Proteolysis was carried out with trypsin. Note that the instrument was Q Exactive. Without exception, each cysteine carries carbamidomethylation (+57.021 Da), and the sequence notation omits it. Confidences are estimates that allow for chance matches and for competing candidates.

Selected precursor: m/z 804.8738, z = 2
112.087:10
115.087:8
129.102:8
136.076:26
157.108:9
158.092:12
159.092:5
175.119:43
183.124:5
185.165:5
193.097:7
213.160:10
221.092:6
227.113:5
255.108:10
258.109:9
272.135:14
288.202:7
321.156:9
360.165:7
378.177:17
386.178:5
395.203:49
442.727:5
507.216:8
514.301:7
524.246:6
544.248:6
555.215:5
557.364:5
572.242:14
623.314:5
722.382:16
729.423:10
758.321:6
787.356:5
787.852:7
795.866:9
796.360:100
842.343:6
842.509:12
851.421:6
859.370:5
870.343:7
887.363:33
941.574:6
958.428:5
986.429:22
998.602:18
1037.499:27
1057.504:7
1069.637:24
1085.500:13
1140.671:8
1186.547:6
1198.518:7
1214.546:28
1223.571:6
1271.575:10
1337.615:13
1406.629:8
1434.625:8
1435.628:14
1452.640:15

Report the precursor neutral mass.
1607.733 Da, from (m/z − 1.00728) × 2.

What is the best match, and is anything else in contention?
RDNGEWEVVEGYR
Certainty: 99%

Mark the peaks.
112.087 = imm R-NH3 | 136.076 = imm Y | 157.108 = y1-H2O | 158.092 = y1-NH3 | 159.092 = imm W | 175.119 = y1 | 193.097 = GY-CO internal | 221.092 = GY internal | 255.108 = b2-NH3 | 272.135 = b2 | 321.156 = y2-NH3 | 378.177 = y3-NH3 | 386.178 = b3 | 395.203 = y3 | 507.216 = y4-NH3 | 524.246 = y4 | 544.248 = a5 | 555.215 = b5-NH3 | 572.242 = b5 | 623.314 = y5 | 722.382 = y6 | 758.321 = b6 | 795.866 = precursor-H2O++ | 796.360 = precursor-NH3++ | 851.421 = y7 | 859.370 = a7 | 870.343 = b7-NH3 | 887.363 = b7 | 986.429 = b8 | 1037.499 = y8 | 1057.504 = a9 | 1085.500 = b9 | 1186.547 = a10 | 1214.546 = b10 | 1223.571 = y10 | 1271.575 = b11 | 1337.615 = y11 | 1406.629 = a12 | 1434.625 = b12 | 1452.640 = y12